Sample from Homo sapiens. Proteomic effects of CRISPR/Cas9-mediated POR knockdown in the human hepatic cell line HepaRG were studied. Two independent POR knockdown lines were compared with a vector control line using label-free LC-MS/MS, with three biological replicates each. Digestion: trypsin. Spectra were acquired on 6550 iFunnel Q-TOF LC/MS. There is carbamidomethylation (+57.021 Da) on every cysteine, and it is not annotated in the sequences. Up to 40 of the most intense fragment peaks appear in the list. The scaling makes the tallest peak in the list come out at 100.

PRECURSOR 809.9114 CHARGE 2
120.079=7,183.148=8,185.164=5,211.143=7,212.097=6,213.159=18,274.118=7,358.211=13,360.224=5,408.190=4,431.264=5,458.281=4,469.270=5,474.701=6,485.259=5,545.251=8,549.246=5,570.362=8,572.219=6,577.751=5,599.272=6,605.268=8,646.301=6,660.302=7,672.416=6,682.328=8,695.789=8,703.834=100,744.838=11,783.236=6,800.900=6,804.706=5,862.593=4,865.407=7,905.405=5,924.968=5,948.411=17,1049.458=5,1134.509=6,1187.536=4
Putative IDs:
1. VIPLFTPQCGK[+43.0058]CR (prob. 35%)
2. none of these (prob. 65%)
Observed mass: 1617.808 Da
Assigned peaks: y11^2+ (703.834), b2 (213.159), y7 (948.411), PLF internal (358.211), b5 (570.362), IP-CO internal (183.148), Imm-F (120.079), IP internal (211.143), y10-H2O^2+ (646.301), p-H2O^2+ (800.900), a2 (185.164), y8 (1049.458)